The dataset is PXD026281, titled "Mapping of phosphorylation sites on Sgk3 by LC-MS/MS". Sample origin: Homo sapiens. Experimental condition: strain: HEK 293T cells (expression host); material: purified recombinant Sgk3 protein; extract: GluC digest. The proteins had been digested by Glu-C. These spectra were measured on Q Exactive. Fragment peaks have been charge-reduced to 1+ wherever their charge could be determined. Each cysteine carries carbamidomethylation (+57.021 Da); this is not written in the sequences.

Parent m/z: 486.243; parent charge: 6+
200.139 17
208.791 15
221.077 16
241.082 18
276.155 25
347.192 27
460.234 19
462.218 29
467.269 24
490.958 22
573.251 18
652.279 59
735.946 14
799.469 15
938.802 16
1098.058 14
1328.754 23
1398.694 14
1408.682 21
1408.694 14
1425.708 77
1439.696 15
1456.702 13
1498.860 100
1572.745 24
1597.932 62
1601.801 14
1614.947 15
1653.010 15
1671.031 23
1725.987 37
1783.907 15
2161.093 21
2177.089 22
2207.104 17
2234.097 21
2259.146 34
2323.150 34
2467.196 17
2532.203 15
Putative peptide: HNERDRRIYANM[+15.9949]FKKFAEQDAKE (0.90)
Mods: oxidation on M12; Molecular formula: C125H194N40O39S; Theoretical neutral mass: 2911.4148 Da; Explained intensity: 38%; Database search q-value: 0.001; Organism: Homo sapiens; Neutral mass: 2911.414 Da; Order taken from the database: H1-D5, R6-N11, F13-E18, K22-E23
Ion assignments: y2 (276.16); y3 (347.19); y4 (462.22); y5-NH3 (573.25); b5 (652.28); b11-NH3 (1408.68); b11 (1425.71); b12 (1572.75); b14-CH4SO (1783.91); b17-NH3 (2177.09); b18-CH4SO (2259.15); b18 (2323.15)